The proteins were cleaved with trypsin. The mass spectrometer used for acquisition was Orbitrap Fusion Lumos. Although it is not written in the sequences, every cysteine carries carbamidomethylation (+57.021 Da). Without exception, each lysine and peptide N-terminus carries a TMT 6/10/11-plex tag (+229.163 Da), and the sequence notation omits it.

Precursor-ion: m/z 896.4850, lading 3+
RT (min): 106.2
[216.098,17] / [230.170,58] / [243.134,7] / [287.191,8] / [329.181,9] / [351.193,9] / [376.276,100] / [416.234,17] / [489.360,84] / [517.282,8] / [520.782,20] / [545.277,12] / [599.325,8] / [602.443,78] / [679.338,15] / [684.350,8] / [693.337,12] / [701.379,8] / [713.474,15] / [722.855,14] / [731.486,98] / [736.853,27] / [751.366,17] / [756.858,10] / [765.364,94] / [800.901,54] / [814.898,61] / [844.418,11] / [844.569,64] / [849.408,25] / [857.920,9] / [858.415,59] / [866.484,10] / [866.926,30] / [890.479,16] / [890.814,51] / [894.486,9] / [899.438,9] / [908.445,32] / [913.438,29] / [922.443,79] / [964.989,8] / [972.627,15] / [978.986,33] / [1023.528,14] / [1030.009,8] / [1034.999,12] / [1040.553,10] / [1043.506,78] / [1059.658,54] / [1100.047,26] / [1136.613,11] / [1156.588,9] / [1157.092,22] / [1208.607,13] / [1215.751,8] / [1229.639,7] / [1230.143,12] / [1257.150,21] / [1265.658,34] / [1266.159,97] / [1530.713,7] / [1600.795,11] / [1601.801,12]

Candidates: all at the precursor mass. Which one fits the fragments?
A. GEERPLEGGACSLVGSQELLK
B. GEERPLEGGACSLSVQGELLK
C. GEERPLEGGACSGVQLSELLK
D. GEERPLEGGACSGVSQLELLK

The peptide is GEERPLEGGACSGVSQLELLK (D). Count the b and y ions that match: 19 for A, 19 for B, 22 for C and 26 for D.

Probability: 99%
Peaks accounted for: y1 at 376.276; y2 at 489.360; y3 at 602.443; y4 at 731.486; y5 at 844.569; y6 at 972.627; y7 at 1059.658; y9 at 1215.751; y19++ at 1136.613; b1 at 287.191; b2 at 416.234; b3 at 545.277; b4 at 701.379; b4++ at 351.193; b7 at 1040.553; b7++ at 520.782; b11++ at 693.337; b12++ at 736.853; b13++ at 765.364; b14++ at 814.898; b15++ at 858.415; b16++ at 922.443; b17++ at 978.986; b18++ at 1043.506; b19++ at 1100.047; b20++ at 1156.588; y4-H2O at 713.474; b4-NH3 at 684.350; b6-NH3 at 894.486; b7-NH3 at 1023.528; b10-NH3 at 1208.607; b13-NH3++ at 756.858; b15-H2O++ at 849.408; b16-H2O++ at 913.438; b18-NH3++ at 1034.999; a3 at 517.282; precursor-H2O+++ at 890.479; precursor-NH3+++ at 890.814; internal-SQ at 216.098; internal-LE at 243.134; internal-SQL at 329.181; whole tag at 230.170; b20++ M+1 at 1157.092